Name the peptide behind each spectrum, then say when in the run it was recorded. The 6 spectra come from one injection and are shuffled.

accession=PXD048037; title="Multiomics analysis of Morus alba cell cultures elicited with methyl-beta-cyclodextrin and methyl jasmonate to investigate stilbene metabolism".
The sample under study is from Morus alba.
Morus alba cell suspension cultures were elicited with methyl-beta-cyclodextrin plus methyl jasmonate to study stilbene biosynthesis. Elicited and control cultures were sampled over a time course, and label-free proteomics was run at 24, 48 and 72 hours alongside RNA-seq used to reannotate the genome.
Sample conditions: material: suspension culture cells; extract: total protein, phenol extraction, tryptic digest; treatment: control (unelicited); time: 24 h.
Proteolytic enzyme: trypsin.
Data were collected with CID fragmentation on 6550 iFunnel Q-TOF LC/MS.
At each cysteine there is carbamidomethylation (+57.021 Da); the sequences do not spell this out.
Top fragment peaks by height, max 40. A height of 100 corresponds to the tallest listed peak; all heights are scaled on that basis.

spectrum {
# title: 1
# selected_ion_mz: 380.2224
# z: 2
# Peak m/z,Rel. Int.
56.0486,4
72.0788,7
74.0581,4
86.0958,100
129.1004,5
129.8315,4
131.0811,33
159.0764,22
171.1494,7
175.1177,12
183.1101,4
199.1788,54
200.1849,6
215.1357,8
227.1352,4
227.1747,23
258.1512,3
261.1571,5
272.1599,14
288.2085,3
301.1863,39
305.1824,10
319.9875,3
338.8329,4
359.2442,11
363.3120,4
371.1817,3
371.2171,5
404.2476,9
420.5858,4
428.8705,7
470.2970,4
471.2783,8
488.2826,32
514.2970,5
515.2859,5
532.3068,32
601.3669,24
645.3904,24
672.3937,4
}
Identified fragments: 175.1177 y1 +R; 359.2442 y3 +AI; 488.2826 y4 +E; 601.3669 y5 +I; 301.1863 y5^2; 159.0764 b2 +SA; 272.1599 b3 +I; 131.0811 a2; 371.2171 precursor-H2O^2; 86.0958 Imm-L/I
Suggested sequence: SAIEAIR
Chance of being right: 0.99
tR = 24.7 min

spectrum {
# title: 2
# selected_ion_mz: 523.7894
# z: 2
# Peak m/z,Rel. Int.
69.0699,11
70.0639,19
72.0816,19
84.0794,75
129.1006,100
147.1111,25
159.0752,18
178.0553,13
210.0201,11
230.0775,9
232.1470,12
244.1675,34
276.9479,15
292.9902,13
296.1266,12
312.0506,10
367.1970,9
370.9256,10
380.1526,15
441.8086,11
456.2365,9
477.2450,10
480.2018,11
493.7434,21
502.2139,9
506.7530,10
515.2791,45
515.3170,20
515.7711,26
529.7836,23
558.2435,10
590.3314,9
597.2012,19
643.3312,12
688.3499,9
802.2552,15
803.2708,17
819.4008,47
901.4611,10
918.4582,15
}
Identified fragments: 147.1111 y1 +K; 477.2450 y4 +CGI; 590.3314 y5 +L; 819.4008 y7 +ND; 918.4582 y8 +V; 129.1006 y1-H2O; 901.4611 y8-NH3; 515.2791 precursor-NH3^2; 72.0816 Imm-V; 84.0794 Imm-K-NH3
Suggested sequence: KVNDLCGIK
Chance of being right: 0.99
tR = 21.7 min

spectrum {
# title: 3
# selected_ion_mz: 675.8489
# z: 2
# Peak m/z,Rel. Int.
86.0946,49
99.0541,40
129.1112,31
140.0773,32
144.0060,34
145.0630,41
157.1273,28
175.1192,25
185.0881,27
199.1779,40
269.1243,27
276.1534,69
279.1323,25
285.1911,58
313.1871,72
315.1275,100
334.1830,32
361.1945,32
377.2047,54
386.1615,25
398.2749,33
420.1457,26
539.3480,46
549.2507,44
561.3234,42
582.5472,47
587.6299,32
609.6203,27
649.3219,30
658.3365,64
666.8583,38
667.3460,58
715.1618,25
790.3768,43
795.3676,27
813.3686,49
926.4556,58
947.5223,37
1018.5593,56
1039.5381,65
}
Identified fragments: 276.1534 y2 +EK; 377.2047 y3 +T; 561.3234 y5 +AL; 947.5223 y8 +CII; 1018.5593 y9 +A; 145.0630 b2 +GS; 790.3768 b8; 315.1275 b4-H2O; 86.0946 Imm-L/I
Suggested sequence: GSSTACIIALTEK
Chance of being right: 0.99
tR = 53.2 min

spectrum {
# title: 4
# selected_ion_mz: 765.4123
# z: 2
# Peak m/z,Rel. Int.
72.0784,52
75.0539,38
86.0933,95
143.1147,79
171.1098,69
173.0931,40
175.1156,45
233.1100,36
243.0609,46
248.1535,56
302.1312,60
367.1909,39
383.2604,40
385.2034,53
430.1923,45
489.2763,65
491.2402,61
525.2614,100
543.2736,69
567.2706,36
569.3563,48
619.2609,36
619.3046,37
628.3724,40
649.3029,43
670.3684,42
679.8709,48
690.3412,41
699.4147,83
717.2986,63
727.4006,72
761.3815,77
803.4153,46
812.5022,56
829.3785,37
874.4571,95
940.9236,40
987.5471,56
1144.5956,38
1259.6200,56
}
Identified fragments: 491.2402 y4; 619.3046 y5 +Q; 690.3412 y6 +A; 803.4153 y7 +L; 874.4571 y8 +A; 987.5471 y9 +L; 173.0931 b2 +TA; 430.1923 b5 +AEG; 543.2736 b6 +L; 727.4006 b8 +LA; 670.3684 y13-H2O^2; 525.2614 b6-H2O
Suggested sequence: TAAEGLLALAQNETK
Chance of being right: 0.99
tR = 66.0 min

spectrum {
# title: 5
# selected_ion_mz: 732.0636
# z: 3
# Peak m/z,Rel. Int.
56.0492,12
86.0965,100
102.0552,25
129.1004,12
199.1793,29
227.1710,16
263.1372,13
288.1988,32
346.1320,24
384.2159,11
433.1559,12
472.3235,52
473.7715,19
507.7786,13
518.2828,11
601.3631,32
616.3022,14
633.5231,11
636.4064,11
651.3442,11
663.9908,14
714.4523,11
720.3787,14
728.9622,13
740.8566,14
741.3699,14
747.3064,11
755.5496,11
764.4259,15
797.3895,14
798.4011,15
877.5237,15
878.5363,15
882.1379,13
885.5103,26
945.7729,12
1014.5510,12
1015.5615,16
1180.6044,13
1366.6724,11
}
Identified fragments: 288.1988 y2 +LR; 472.3235 y4 +LA; 601.3631 y5 +E; 714.4523 y6 +L; 885.5103 y8 +GN; 1014.5510 y9 +E; 507.7786 y9^2; 227.1710 b2 +LI; 764.4259 b7; 877.5237 b8 +I; 1180.6044 b11 +SSE; 1366.6724 b13 +EG; 740.8566 b14^2 +N; 797.3895 b15^2 +L; 473.7715 b9-H2O^2; 199.1793 a2; 433.1559 internal SSEE; 86.0965 Imm-L/I; 102.0552 Imm-E; 1015.5615 y9 isotope
Suggested sequence: LITIHDAISSEEGNLELALR
Chance of being right: 0.99
tR = 82.7 min

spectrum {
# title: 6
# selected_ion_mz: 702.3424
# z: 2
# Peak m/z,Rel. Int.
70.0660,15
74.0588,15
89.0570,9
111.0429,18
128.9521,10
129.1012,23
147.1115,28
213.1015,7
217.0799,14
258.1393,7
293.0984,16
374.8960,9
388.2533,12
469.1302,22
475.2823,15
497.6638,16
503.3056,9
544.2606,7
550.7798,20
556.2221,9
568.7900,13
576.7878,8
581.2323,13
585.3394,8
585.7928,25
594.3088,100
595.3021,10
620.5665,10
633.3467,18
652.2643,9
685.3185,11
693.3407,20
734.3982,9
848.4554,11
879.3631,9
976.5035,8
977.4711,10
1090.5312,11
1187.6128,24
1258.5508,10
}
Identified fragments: 147.1115 y1 +K; 388.2533 y3 +IQ; 475.2823 y4 +S; 633.3467 y6 +GT; 734.3982 y7 +T; 848.4554 y8 +N; 976.5035 y9 +Q; 1090.5312 y10 +N; 1187.6128 y11 +P; 594.3088 y11^2; 217.0799 b2 +TD; 556.2221 b5 +PNQ; 129.1012 y1-H2O; 258.1393 y2-NH3; 585.7928 y11-NH3^2; 652.2643 b6-H2O; 74.0588 a1; 693.3407 precursor-H2O^2; 70.0660 Imm-P
Suggested sequence: TDPNQNTGTSIQK
Chance of being right: 0.99
tR = 11.6 min